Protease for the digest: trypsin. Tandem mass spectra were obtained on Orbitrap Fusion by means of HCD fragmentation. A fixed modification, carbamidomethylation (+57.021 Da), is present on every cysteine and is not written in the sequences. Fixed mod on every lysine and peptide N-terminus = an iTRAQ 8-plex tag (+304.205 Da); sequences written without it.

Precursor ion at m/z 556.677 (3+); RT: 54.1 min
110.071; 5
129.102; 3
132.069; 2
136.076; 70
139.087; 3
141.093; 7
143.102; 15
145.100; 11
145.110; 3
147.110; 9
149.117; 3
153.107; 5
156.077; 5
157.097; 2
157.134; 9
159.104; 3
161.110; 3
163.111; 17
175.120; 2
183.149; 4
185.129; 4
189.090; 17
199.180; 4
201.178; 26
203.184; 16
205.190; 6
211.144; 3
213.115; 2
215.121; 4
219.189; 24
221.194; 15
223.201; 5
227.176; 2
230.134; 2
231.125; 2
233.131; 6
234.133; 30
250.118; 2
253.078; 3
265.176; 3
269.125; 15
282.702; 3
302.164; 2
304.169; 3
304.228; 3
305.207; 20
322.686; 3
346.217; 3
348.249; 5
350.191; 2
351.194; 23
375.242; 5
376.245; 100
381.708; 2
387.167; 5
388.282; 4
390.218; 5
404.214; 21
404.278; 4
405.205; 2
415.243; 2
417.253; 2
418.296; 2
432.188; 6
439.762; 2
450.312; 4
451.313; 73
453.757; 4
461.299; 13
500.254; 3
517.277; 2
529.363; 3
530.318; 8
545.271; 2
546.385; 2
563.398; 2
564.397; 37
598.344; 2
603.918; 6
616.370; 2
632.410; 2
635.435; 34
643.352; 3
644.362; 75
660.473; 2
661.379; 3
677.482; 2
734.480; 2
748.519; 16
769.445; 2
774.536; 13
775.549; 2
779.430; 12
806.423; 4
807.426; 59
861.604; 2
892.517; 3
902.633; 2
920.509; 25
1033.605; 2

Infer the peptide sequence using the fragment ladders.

From precursor m/z 556.677 and charge 3+, the neutral mass comes to 1667.009 Da.

y series, read from the C-terminus, starting from water plus a proton (19.018):
y1 451.313: +432.295 = K(+304.21)
y2 564.397: +113.084 = L/I
y3 635.435: +71.038 = A
y4 748.519: +113.084 = L/I
y5 861.604: +113.085 = L/I
MH+ minus the last y ion: 806.41 = unidentified residues

b-ion series, N-terminus onward, starting at 1.007 (a proton):
b1 376.245: +375.238 = A with the terminal +304.21
b3 530.318: +154.073 = a gap that may be G + P (this step gives no order)
b4 644.362: +114.044 = N
b5 807.426: +163.064 = Y
b6 920.509: +113.083 = L/I
b7 1033.605: +113.096 = L/I
The whole peptide (MH+ - H2O) lies 616.40 above the last b ion, matching unidentified residues

From these steps alone: A{154.073}NYLLALK. Any L could be I.

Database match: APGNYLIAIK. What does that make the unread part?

154.073 = PG (calculated 154.074)
Total: 1667.023 Da calculated, 1667.009 Da from the precursor.

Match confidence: high
What each peak is:
mz,ion
451.31,y1
564.40,y2
282.70,y2(2+)
635.44,y3
748.52,y4
861.60,y5
376.25,b1
530.32,b3
644.36,b4
807.43,b5
920.51,b6
1033.61,b7
546.39,y2-H2O
348.25,a1
616.37,a4
779.43,a5
892.52,a6
157.13,int IA-CO
185.13,int IA
199.18,int LI-CO
227.18,int LI
269.13,int PGN
432.19,int PGNY
545.27,int PGNYL
136.08,imm(Y)